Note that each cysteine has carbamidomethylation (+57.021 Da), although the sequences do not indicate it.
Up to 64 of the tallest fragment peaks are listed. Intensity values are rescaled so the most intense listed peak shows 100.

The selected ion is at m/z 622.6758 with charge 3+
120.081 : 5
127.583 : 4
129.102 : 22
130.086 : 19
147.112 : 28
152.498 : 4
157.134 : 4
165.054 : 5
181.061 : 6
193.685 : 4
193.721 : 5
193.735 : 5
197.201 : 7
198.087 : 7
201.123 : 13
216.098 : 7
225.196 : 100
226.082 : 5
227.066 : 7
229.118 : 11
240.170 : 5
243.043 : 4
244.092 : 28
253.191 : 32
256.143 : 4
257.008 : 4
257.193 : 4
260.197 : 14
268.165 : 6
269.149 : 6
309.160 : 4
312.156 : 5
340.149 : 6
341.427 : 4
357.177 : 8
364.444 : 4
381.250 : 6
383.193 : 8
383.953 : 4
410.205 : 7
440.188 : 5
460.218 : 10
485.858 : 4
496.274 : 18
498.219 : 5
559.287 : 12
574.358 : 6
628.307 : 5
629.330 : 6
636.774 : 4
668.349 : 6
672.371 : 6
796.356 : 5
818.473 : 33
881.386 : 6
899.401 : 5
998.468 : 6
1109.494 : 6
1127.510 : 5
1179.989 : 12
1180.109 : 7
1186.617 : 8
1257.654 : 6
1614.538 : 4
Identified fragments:
147.112 → y1
260.197 → y2
574.358 → y5
818.473 → y7
1186.617 → y11
1257.654 → y12
629.330 → y12++
253.191 → b2
381.250 → b3
496.274 → b4
129.102 → y1-H2O
130.086 → y1-NH3
225.196 → a2
198.087 → int SQ-H2O
201.123 → int DI-CO
216.098 → int SQ
229.118 → int DI
244.092 → int QD
357.177 → int LQD
460.218 → int PFSQ
559.287 → int PFSQV
672.371 → int PFSQVL
120.081 → immonium F
Potential peptides:
* (+26)-ILQDIASGSHPFSQVLK	85%
Modified residues: an acetaldehyde adduct on the N-terminus
Calculated mass: 1865.0047 Da
Source protein: NADH-ubiquinone oxidoreductase 75 kDa subunit, mitochondrial (NDUFS1, P28331)
Position in protein: 451-467
Order taken from the database: I1-L2, S7-H10, P11-F12, S13-V15

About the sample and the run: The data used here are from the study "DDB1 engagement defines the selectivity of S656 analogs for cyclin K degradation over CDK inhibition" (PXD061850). Species: Homo sapiens. Experimental condition: strain: OCI-AML5; material: cells. Cleavage enzyme: trypsin. Fragment spectra were generated by HCD and measured on Q Exactive HF.